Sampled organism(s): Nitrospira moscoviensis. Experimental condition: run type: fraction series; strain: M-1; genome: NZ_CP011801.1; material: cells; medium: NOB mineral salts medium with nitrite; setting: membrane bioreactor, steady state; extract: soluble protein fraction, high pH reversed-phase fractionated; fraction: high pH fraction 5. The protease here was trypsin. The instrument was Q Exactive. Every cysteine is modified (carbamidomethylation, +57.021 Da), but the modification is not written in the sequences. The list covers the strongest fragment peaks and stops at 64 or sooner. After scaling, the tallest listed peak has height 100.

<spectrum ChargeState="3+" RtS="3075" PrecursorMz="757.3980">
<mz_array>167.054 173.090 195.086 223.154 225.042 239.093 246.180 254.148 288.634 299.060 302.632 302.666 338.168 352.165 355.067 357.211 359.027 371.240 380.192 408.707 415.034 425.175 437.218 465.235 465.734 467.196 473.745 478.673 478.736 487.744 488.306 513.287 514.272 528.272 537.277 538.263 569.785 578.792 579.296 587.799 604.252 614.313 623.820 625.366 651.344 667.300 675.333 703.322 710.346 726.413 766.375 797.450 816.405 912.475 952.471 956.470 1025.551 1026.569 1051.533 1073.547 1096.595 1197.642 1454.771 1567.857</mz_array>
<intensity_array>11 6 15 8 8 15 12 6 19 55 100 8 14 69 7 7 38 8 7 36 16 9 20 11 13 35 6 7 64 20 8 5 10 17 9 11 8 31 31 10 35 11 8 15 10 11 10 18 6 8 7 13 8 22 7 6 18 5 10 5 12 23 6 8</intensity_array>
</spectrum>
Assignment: HGSGQHVLGTVTAIDATHIEVK
Confidence: firm, 99%
Modified residues: none
Cleavages seen: 16 of 21
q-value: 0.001
Protein match: DUF5666 domain-containing protein (NITMOv2_0572, A0A0K2G7S6)
Residues: 21-42
Neutral mass: 2269.172 Da
Termini: one end was not made by the enzyme
Order taken from the database: H1-G2, S3-Q5, I19-E20, V21-K22
Labelled peaks: 246.180 y2; 488.306 y4; 625.366 y5; 726.413 y6; 797.450 y7; 912.475 y8; 1025.551 y9; 513.287 y9^2+; 1096.595 y10; 1197.642 y11; 1454.771 y14; 1567.857 y15; 195.086 b2; 467.196 b5; 604.252 b6; 302.632 b6^2+; 703.322 b7; 352.165 b7^2+; 816.405 b8; 408.707 b8^2+; 437.218 b9^2+; 487.744 b10^2+; 1073.547 b11; 537.277 b11^2+; 587.799 b12^2+; 357.211 y3-H2O; 956.470 b10-H2O; 478.736 b10-H2O^2+; 528.272 b11-H2O^2+; 578.792 b12-H2O^2+; 579.296 b12-NH3^2+; 614.313 b13-H2O^2+; 675.333 a7; 173.090 internal TA; 380.192 internal HIE; 425.175 internal DATH